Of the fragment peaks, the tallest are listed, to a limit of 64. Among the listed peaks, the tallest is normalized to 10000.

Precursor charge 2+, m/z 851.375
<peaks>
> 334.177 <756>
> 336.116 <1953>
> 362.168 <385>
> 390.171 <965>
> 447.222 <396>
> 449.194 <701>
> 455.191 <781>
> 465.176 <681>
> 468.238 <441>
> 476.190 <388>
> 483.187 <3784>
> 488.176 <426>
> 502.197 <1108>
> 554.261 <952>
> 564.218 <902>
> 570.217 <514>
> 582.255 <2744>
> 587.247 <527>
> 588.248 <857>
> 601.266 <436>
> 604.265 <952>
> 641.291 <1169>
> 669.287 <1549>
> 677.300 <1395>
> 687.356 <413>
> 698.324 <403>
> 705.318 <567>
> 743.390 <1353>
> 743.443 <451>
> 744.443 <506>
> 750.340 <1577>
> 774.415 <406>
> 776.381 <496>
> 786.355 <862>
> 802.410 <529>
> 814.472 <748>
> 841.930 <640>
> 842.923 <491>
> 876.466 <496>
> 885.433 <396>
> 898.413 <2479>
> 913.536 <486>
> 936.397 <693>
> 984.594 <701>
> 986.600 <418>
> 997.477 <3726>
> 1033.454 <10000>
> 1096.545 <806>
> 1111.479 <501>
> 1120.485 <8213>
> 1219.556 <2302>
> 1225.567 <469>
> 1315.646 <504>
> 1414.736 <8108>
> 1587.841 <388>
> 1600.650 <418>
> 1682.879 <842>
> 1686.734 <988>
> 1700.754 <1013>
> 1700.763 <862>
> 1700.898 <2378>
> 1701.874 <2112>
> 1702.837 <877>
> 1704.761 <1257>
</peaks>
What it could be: {"DGYFVSPC[+57.0215]VLDNC[+57.0215]R": "confident"}
Modifications: carbamidomethylation on C8 and carbamidomethylation on C13
Chemical formula: C72H108N20O24S2
Monoisotopic mass: 1700.7287 Da
Share of listed intensity explained: 45%
Backbone bonds with an ion: 8 of 13
Fragment matches:
<peaks>
> 334.177 <756> "int(FVS)"
> 336.116 <1953> "b_3"
> 362.168 <385> "?"
> 390.171 <965> "?"
> 447.222 <396> "?"
> 449.194 <701> "y_3"
> 455.191 <781> "a_4"
> 465.176 <681> "b_4-H2O"
> 468.238 <441> "?"
> 476.190 <388> "?"
> 483.187 <3784> "b_4"
> 488.176 <426> "?"
> 502.197 <1108> "?"
> 554.261 <952> "a_5"
> 564.218 <902> "y_4"
> 570.217 <514> "?"
> 582.255 <2744> "b_5"
> 587.247 <527> "?"
> 588.248 <857> "?"
> 601.266 <436> "?"
> 604.265 <952> "?"
> 641.291 <1169> "a_6"
> 669.287 <1549> "b_6"
> 677.300 <1395> "y_5"
> 687.356 <413> "?"
> 698.324 <403> "?"
> 705.318 <567> "?"
> 743.390 <1353> "?"
> 743.443 <451> "?"
> 744.443 <506> "?"
> 750.340 <1577> "?"
> 774.415 <406> "?"
> 776.381 <496> "?"
> 786.355 <862> "?"
> 802.410 <529> "?"
> 814.472 <748> "?"
> 841.930 <640> "?"
> 842.923 <491> "?"
> 876.466 <496> "?"
> 885.433 <396> "?"
> 898.413 <2479> "?"
> 913.536 <486> "?"
> 936.397 <693> "y_7"
> 984.594 <701> "?"
> 986.600 <418> "?"
> 997.477 <3726> "?"
> 1033.454 <10000> "y_8"
> 1096.545 <806> "?"
> 1111.479 <501> "?"
> 1120.485 <8213> "y_9"
> 1219.556 <2302> "y_10"
> 1225.567 <469> "?"
> 1315.646 <504> "?"
> 1414.736 <8108> "?"
> 1587.841 <388> "?"
> 1600.650 <418> "?"
> 1682.879 <842> "?"
> 1686.734 <988> "?"
> 1700.754 <1013> "?"
> 1700.763 <862> "?"
> 1700.898 <2378> "?"
> 1701.874 <2112> "?"
> 1702.837 <877> "?"
> 1704.761 <1257> "?"
</peaks>

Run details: Proteins were cut into peptides with trypsin. The measurements were made on timsTOF Pro.